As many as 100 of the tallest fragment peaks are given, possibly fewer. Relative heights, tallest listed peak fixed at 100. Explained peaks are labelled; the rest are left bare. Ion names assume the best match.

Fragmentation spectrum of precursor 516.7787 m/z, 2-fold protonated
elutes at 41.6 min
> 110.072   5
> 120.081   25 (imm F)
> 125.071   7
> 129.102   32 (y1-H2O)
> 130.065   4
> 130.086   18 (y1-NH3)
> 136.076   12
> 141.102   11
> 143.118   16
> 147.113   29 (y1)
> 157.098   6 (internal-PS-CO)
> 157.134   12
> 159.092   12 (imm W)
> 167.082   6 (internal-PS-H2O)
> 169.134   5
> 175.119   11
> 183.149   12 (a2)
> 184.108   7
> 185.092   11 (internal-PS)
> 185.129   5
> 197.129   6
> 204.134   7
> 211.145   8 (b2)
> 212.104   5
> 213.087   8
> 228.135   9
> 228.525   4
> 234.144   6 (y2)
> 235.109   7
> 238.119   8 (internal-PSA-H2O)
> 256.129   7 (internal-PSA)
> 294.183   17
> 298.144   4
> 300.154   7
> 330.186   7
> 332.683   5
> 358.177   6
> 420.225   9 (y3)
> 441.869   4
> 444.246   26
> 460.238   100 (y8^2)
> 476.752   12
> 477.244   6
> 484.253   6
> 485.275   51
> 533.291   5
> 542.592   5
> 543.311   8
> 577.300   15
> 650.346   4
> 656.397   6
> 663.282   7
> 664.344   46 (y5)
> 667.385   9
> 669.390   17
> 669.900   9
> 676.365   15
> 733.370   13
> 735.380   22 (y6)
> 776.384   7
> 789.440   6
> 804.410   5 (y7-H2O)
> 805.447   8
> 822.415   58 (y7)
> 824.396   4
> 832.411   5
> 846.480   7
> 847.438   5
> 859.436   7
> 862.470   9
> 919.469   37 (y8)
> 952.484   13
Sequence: IPSAPFWSK [firm]
Elemental formula: C51H73N11O12
Error: -1.1 ppm
Bond coverage: 7 of 8
Residues the ladder does not order: P5-F6

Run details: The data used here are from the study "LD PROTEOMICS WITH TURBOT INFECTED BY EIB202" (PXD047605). The sample was obtained from Scophthalmus maximus. Recorded for this sample: material: liver lipid droplets; time: 48 hours post-injection; treatment: PBS injection (control). Digest: trypsin. The measurements used Q Exactive HF as the mass spectrometer and HCD for fragmentation.